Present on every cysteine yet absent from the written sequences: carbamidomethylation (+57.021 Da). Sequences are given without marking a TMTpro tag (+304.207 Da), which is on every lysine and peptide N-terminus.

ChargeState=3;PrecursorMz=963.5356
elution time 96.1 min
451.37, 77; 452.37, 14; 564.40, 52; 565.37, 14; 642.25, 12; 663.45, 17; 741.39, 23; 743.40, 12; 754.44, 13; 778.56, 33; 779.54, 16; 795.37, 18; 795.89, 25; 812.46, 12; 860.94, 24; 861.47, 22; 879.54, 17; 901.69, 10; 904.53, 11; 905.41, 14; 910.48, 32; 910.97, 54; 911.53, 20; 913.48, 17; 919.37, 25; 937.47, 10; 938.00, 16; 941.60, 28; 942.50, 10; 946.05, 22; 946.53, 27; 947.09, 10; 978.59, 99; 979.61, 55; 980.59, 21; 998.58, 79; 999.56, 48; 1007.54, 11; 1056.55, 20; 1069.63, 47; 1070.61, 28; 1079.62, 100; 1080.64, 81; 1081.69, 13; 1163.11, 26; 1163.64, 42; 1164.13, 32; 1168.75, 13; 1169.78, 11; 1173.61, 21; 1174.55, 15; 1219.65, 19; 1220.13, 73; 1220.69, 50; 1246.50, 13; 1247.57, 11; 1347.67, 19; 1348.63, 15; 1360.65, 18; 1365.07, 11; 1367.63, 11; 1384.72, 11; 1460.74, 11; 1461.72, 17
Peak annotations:
451.37: y1
452.37: y1 iso1
564.40: y2
565.37: y2 iso1
663.45: y3
778.56: y4
779.54: y4 iso1
860.94: b14^2+
879.54: b5
901.69: b15-H2O^2+
905.41: y15^2+
910.97: b15^2+
941.60: y5
942.50: y5 iso1
946.05: b16^2+
978.59: b6
979.61: b6 iso1
998.58: y6
999.56: y6 iso1
1056.55: b18^2+
1069.63: y7
1070.61: y7 iso1
1079.62: b7
1080.64: b7 iso1
1163.11: b20^2+
1168.75: y8
1169.78: y8 iso1
1220.13: b21^2+
1360.65: b10-H2O
Rank 1: CLSTLVTPDSGTALVAGYDVLK - 99%
Modified residues: only the fixed ones; Chemical formula: C116[13C]14H216N26[15N]4O40S; Precursor mass error: -0.4 ppm; Explained intensity: 63%; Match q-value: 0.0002; Taxon: Streptomyces formicae; Measured neutral mass: 2887.585 Da; Residues whose order the peaks leave open: C1-L5, P8-L14

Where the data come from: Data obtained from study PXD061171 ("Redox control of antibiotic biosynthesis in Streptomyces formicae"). Derived from Streptomyces formicae. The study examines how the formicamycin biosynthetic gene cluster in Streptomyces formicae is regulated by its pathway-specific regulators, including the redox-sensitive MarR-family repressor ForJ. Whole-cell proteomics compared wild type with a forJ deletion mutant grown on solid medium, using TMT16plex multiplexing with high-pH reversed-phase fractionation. Peptides were generated by digestion with trypsin. Data were collected with CID fragmentation on Orbitrap Eclipse. MS2 resolution: low (0.5 m/z tolerance).